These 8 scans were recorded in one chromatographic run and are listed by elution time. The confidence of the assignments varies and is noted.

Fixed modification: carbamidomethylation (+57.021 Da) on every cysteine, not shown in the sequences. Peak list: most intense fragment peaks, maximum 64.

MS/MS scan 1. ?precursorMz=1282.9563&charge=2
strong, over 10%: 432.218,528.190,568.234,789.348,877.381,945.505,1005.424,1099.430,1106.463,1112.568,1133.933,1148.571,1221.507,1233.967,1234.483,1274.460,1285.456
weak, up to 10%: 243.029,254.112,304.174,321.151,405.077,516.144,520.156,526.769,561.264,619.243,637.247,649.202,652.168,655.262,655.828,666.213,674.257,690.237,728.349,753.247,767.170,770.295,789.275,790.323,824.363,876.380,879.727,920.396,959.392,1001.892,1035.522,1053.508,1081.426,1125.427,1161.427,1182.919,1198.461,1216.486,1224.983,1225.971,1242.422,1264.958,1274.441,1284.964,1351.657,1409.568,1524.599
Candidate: EAS(+79.97)PSNSCQDSTDTESNNEEQR - probable, 95%
Labelled peaks: 432.218 (y3), 561.264 (y4), 789.348 (y6), 876.380 (y7), 1005.424 (y8), 1106.463 (y9), 1221.507 (y10), 1409.568 (y12), 1524.599 (y13), 1099.430 (y19²⁺), 1182.919 (y20²⁺), 666.213 (b6), 753.247 (b7), 1133.933 (y20-H3PO4²⁺), 568.234 (b6-H3PO4), 655.262 (b7-H3PO4), 1233.967 (prec-H3PO4²⁺), 1274.460 (prec-NH3²⁺), 674.257 (internal-PSNSCQ)

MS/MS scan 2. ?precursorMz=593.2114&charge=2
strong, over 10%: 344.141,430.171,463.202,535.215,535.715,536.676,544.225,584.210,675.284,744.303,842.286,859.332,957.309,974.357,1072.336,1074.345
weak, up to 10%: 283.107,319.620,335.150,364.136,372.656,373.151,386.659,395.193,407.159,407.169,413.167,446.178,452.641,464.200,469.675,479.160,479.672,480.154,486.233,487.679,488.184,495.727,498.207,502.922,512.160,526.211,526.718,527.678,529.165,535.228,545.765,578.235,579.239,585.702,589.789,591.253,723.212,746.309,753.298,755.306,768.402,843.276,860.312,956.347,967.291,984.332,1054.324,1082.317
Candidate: LDDS(+79.97)PDQCR - confident, 99%
Labelled peaks: 335.150 (y2), 463.202 (y3), 578.235 (y4), 675.284 (y5), 842.286 (y6), 957.309 (y7), 479.160 (y7²⁺), 1072.336 (y8), 536.676 (y8²⁺), 344.141 (b3), 723.212 (b6), 446.178 (y3-NH3), 744.303 (y6-H3PO4), 372.656 (y6-H3PO4²⁺), 859.332 (y7-H3PO4), 430.171 (y7-H3PO4²⁺), 974.357 (y8-H3PO4), 1054.324 (y8-H2O), 487.679 (y8-H3PO4²⁺), 527.678 (y8-H2O²⁺), 413.167 (b4-H3PO4), 753.298 (b7-H3PO4), 544.225 (prec-H3PO4²⁺), 584.210 (prec-H2O²⁺)

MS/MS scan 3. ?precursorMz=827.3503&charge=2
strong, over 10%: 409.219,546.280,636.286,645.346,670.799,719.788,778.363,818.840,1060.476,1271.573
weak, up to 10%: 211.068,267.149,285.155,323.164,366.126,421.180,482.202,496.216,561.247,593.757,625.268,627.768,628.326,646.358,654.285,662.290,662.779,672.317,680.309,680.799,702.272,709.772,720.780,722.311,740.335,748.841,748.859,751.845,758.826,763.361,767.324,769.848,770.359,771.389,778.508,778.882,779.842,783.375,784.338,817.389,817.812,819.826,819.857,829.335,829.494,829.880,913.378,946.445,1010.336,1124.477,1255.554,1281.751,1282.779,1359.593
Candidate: SKS(+79.97)PNNEGDVHFSR - confident, 99%
Labelled peaks: 409.219 (y3), 546.280 (y4), 645.346 (y5), 817.389 (y7), 946.445 (y8), 1060.476 (y9), 1271.573 (y11), 636.286 (y11²⁺), 719.788 (y12²⁺), 628.326 (y5-NH3), 627.768 (y11-NH3²⁺), 670.799 (y12-H3PO4²⁺), 285.155 (b3-H3PO4), 778.363 (prec-H3PO4²⁺), 818.840 (prec-NH3²⁺)

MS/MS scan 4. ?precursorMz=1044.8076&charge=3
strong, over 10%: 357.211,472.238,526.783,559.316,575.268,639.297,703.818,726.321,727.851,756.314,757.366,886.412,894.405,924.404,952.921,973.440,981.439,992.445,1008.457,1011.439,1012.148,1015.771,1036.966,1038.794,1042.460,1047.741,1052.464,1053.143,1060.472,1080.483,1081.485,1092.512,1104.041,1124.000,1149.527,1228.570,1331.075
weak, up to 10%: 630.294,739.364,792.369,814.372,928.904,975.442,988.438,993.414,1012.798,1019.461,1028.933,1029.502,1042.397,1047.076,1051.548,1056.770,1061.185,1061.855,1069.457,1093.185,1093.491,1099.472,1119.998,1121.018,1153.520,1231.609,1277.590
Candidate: ASVVDPSTESSPAPQEGSEQPASPAS(+79.97)PLSSR - confident, 99%
Labelled peaks: 559.316 (y5), 726.321 (y6), 894.405 (y8), 981.439 (y9), 1052.464 (y10), 1149.527 (y11), 575.268 (y11²⁺), 1277.590 (y12), 639.297 (y12²⁺), 703.818 (y13²⁺), 952.921 (y18²⁺), 988.438 (y19²⁺), 1036.966 (y20²⁺), 1080.483 (y21²⁺), 1124.000 (y22²⁺), 1331.075 (y26²⁺), 357.211 (b4), 472.238 (b5), 757.366 (b8), 886.412 (b9), 973.440 (b10), 1060.472 (b11), 1228.570 (b13), 1051.548 (y11-H3PO4), 630.294 (y12-H2O²⁺), 739.364 (b8-H2O), 1042.460 (b11-H2O), 1012.148 (prec-H3PO4³⁺), 1038.794 (prec-H2O³⁺)

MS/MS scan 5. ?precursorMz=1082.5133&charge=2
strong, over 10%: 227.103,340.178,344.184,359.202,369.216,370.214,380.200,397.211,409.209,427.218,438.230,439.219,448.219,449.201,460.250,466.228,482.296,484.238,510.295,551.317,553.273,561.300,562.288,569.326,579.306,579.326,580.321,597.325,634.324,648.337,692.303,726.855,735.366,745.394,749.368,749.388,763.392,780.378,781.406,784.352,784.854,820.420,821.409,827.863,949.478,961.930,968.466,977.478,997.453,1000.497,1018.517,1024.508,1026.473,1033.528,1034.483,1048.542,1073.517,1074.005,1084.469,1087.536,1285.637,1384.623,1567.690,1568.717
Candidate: LGPELSPSPTS(+79.97)PTATSTTPSR - probable, 95%
Labelled peaks: 359.202 (y3), 460.250 (y4), 561.300 (y5), 648.337 (y6), 749.388 (y7), 820.420 (y8), 1018.517 (y10), 692.303 (y13²⁺), 1567.690 (y15), 784.352 (y15²⁺), 827.863 (y16²⁺), 997.453 (y19²⁺), 397.211 (b4), 510.295 (b5), 597.325 (b6), 781.406 (b8), 1000.497 (y10-H2O), 1087.536 (y11-H3PO4), 1285.637 (y13-H3PO4), 735.366 (y15-H3PO4²⁺), 579.306 (b6-H2O), 763.392 (b8-H2O), 1048.542 (b11-H3PO4), 369.216 (a4), 482.296 (a5), 569.326 (a6), 1033.528 (prec-H3PO4²⁺), 1073.517 (prec-H2O²⁺), 1074.005 (prec-NH3²⁺), 227.103 (internal-PE), 427.218 (internal-PELS)

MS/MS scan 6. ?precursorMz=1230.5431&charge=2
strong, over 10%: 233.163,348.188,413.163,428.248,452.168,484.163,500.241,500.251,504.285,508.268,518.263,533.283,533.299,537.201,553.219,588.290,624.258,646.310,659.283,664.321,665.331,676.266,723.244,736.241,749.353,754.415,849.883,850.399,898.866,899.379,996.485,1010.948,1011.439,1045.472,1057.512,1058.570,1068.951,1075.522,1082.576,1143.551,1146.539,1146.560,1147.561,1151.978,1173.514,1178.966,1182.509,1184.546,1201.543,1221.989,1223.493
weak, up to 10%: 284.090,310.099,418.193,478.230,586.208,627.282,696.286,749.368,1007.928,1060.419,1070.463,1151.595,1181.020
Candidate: SLFTSQPS(+79.97)GEAEAPQTTDSPTTK - probable, 90%
Labelled peaks: 533.299 (y5), 749.368 (y7), 850.399 (y8), 1075.522 (y10), 1146.560 (y11), 898.866 (y17²⁺), 348.188 (b3), 664.321 (b6), 428.248 (y4-H2O), 1057.512 (y10-H2O), 849.883 (y17-H3PO4²⁺), 518.263 (b5-H2O), 646.310 (b6-H2O)

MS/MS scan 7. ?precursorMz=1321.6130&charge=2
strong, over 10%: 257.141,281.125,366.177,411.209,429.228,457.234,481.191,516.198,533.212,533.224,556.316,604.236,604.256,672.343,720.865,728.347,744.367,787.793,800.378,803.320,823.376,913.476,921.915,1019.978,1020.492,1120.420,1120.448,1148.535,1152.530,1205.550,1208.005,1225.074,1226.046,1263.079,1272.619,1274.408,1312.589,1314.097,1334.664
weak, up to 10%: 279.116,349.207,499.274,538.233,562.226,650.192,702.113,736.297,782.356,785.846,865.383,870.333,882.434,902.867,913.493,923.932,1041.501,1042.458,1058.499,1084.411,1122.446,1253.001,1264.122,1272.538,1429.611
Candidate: RGQS(+79.97)PQSSPDLPVHYIPVAPDSNT - likely, 75%; or RGQSPQSS(+79.97)PDLPVHYIPVAPDSNT - unlikely, 5%; or RGQSPQS(+79.97)SPDLPVHYIPVAPDSNT - unlikely, 5%
Labelled peaks (first sequence): 533.224 (y5), 604.256 (y6), 800.378 (y8), 913.476 (y9), 1120.448 (b10), 865.383 (b15²⁺), 921.915 (b16²⁺), 1019.978 (b18²⁺), 516.198 (y5-NH3), 782.356 (y8-H2O), 1058.499 (y10-H2O), 411.209 (b4-H3PO4), 803.320 (b7-H2O), 1152.530 (b21-H2O²⁺), 1272.619 (prec-H3PO4²⁺), 1312.589 (prec-H2O²⁺)

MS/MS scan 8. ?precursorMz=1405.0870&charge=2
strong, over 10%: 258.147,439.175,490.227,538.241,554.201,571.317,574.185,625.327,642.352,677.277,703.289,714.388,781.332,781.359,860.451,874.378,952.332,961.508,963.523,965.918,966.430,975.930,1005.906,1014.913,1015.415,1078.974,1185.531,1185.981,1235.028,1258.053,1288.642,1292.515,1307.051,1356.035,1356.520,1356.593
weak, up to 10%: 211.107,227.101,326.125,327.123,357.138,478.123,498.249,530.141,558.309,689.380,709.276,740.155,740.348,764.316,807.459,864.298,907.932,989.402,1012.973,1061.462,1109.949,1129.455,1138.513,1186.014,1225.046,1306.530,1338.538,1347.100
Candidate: NLDPDPEPPS(+79.97)PDS(+79.97)PTETFAAPAEVR - probable, 90%
Labelled peaks: 571.317 (y5), 642.352 (y6), 860.451 (y8), 961.508 (y9), 1288.642 (y12), 1014.913 (y18²⁺), 781.332 (b7), 625.327 (y6-NH3), 965.918 (y18-H3PO4²⁺), 1005.906 (y18-H2O²⁺), 1078.974 (y20-H3PO4²⁺), 211.107 (b2-NH3), 574.185 (internal-PPS(+79.97)PD), 1015.415 (y18²⁺ 13C)

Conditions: The sample is from Homo sapiens. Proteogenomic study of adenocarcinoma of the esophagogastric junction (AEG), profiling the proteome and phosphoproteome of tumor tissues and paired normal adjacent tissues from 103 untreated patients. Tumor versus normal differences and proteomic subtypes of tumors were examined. Protein cleavage by trypsin. The mass spectrometer was autoflex.